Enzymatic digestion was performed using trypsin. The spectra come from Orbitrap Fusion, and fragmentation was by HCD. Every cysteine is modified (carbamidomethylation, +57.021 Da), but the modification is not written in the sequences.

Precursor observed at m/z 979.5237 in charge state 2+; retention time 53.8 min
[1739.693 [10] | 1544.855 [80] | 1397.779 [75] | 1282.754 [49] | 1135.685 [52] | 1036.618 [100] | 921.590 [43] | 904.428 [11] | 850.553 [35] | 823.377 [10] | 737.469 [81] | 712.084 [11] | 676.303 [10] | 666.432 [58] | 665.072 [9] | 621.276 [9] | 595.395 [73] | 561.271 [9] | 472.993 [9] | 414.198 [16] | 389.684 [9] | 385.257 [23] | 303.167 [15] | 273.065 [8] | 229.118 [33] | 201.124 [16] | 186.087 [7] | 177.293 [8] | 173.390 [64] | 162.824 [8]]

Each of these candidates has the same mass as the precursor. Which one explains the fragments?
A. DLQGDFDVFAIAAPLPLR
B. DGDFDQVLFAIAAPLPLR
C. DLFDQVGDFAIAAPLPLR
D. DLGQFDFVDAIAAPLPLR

D fits best.

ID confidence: confident
Annotated peaks:
m/z 385.257: y3
m/z 595.395: y5
m/z 666.432: y6
m/z 737.469: y7
m/z 850.553: y8
m/z 921.590: y9
m/z 1036.618: y10
m/z 1135.685: y11
m/z 1282.754: y12
m/z 1397.779: y13
m/z 1544.855: y14
m/z 229.118: b2
m/z 414.198: b4
m/z 561.271: b5
m/z 676.303: b6
m/z 904.428: b8-H2O
m/z 201.124: a2
m/z 186.087: GQ internal